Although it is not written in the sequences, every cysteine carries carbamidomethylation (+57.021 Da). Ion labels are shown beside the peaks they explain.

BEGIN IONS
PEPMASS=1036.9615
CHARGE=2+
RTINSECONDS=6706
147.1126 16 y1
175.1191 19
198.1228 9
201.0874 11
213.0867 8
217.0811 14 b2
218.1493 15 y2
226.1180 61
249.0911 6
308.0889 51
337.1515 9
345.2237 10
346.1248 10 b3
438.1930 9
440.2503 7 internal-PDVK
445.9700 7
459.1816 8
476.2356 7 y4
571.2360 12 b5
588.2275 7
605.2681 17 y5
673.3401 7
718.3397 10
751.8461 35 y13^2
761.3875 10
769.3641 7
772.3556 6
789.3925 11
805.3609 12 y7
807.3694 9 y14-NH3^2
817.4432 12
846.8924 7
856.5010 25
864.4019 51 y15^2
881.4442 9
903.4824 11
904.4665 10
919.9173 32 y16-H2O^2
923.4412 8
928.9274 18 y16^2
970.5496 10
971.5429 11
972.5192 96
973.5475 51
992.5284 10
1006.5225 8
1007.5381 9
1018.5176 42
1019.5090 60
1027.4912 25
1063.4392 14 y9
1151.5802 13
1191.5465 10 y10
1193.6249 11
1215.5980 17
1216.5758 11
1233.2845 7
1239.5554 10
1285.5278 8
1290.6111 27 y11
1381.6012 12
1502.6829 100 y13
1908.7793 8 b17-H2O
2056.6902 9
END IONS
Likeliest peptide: TDEPQPDVKEEAEEEEAK 0.99
Molecular formula: C85H133N21O39
Matched intensity: 35%
Bond coverage: 11 of 17
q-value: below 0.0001
Organism: Danio rerio

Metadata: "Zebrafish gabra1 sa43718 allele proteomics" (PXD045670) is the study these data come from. The sample derives from Danio rerio. Experimental condition: material: whole brain homogenate. The digestion used trypsin. MS used: Q Exactive.